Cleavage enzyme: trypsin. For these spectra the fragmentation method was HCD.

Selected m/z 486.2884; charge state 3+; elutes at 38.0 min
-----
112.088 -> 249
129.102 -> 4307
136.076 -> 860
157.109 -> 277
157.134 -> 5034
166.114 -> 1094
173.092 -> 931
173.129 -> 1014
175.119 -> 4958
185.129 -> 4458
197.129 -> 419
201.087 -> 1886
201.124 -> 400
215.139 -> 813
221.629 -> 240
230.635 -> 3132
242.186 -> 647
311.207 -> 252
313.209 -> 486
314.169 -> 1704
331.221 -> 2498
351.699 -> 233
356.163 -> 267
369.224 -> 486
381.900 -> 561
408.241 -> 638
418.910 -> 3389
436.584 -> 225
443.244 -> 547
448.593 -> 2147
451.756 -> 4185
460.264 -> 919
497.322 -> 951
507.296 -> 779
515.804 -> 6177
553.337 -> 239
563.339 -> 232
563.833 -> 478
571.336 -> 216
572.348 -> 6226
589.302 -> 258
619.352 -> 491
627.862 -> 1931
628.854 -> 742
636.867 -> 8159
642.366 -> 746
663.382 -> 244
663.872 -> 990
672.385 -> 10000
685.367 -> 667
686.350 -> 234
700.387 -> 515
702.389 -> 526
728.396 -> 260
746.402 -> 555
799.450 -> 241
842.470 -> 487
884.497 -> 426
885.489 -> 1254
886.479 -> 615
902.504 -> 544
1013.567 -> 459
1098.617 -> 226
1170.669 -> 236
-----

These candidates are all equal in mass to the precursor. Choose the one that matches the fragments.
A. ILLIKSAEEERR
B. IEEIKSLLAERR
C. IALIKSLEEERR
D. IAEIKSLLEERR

D fits best.

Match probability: 99%
Ion assignments:
175.119: y1
331.221: y2
166.114: y2^2
460.264: y3
230.635: y3^2
589.302: y4
702.389: y5
351.699: y5^2
408.241: y6^2
902.504: y7
451.756: y7^2
515.804: y8^2
572.348: y9^2
381.900: y9^3
636.867: y10^2
672.385: y11^2
448.593: y11^3
185.129: b2
314.169: b3
157.109: y1-H2O
313.209: y2-H2O
221.629: y3-H2O^2
685.367: y5-NH3
884.497: y7-H2O
1013.567: y8-NH3
507.296: y8-NH3^2
563.339: y9-H2O^2
563.833: y9-NH3^2
627.862: y10-H2O^2
663.382: y11-H2O^2
663.872: y11-NH3^2
157.134: a2
173.092: AE-CO internal
173.129: SL-CO internal
201.087: AE internal
201.124: SL internal
242.186: IK internal
112.088: immonium R-NH3